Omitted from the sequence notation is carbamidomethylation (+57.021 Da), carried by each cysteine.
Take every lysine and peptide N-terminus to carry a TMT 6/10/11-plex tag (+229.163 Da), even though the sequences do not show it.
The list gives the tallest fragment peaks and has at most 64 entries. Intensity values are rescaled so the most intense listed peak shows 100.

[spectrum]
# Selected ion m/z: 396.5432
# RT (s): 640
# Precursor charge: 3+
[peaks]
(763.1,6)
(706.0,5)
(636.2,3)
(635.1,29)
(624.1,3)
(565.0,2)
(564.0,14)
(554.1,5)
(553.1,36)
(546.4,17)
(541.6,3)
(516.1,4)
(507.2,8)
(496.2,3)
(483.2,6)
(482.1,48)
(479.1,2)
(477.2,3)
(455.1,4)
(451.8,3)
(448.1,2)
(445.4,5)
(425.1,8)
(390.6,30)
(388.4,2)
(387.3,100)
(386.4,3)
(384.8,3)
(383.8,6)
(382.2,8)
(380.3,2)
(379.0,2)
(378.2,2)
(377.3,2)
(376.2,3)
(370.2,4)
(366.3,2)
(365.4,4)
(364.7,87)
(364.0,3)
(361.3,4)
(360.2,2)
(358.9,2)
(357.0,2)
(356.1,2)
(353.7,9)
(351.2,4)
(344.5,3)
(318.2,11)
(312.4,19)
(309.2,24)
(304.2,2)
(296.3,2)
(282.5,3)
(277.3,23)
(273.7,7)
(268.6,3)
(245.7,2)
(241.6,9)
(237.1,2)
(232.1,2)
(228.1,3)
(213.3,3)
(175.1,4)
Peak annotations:
175.1: y_1+
425.1: y_3+
482.1: y_4+
241.6: y_4++
553.1: y_5+
277.3: y_5++
624.1: y_6+
312.4: y_6++
477.2: b_2+
564.0: b_3+
635.1: b_4+
318.2: b_4++
353.7: b_5++
763.1: b_6+
382.2: b_6++
507.2: b_8++
309.2: b_4-H2O++
390.6: prec-H2O+++
483.2: y_4+ 13C
554.1: y_5+ 13C
565.0: b_3+ 13C
636.2: b_4+ 13C
Proposed peptide: SCSAAGLHR - 0.99
Chemical formula: C45[13C]4H83N16[15N]O15S
Bond coverage: 6 of 8
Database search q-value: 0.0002

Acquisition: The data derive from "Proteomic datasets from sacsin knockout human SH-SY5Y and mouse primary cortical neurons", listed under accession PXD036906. In terms of species, the sample is from Mus musculus. Protein digestion was performed with trypsin. Fragmentation by CID. Fragments were measured at unit resolution, so match them within 0.5 m/z.